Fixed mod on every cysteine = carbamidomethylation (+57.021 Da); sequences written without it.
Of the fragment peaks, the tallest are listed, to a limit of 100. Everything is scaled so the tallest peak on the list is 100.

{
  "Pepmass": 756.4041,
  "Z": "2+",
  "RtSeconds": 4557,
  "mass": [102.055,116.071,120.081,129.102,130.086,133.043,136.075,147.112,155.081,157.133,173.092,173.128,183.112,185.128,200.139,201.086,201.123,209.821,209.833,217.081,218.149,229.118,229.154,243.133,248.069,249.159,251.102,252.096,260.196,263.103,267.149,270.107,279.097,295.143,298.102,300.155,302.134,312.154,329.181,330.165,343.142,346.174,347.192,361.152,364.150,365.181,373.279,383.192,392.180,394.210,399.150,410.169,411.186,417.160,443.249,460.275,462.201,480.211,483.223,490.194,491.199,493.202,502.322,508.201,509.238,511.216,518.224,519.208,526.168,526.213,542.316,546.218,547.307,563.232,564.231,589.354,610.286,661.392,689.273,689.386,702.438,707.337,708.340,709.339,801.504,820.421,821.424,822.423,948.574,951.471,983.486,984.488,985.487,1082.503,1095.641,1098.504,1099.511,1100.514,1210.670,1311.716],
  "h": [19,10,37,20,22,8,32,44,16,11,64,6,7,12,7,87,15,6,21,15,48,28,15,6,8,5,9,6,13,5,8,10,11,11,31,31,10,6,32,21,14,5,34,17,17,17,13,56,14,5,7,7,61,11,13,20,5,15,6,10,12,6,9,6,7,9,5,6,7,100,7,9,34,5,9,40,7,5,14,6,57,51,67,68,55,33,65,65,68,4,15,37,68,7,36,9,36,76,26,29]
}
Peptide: AETDFFVLSELLK 99%
Intensity explained: 34%
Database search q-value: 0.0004
Source protein: Sorting nexin-2 (LOC116297462, A0A6P8IA27)
Location: 356-368
Specificity: one end was not made by the enzyme
Order taken from the database: A1-E2
Peak identities: 201.086 -> b2; 948.574 -> y8; 173.092 -> a2; 702.438 -> y6; 801.504 -> y7; 147.112 -> y1; 589.354 -> y5; 120.081 -> Imm-F; 1095.641 -> y9; 1311.716 -> y11; 1210.670 -> y10; 130.086 -> y1-NH3; 330.165 -> internal LSE; 129.102 -> y1-H2O; 102.055 -> Imm-E; 364.150 -> internal TDF; 260.196 -> y2; 443.249 -> internal LSEL; 373.279 -> y3; 417.160 -> b4; 302.134 -> b3; 502.322 -> y4; 546.218 -> b5-H2O; 511.216 -> internal TDFF; 564.231 -> b5; 410.169 -> internal DFF; 399.150 -> b4-H2O; 509.238 -> internal DFFV; 312.154 -> internal LSE-H2O; 394.210 -> internal FFV

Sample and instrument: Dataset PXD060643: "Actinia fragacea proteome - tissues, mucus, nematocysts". Derived from Actinia fragacea. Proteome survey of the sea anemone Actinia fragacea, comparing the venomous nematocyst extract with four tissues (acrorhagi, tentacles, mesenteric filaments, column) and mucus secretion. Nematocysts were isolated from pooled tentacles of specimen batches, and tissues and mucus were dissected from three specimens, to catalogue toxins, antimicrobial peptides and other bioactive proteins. The sample: extract: SDT buffer protein extract, trypsin digest. Proteins were subjected to digestion with trypsin. Measured on Q Exactive HF.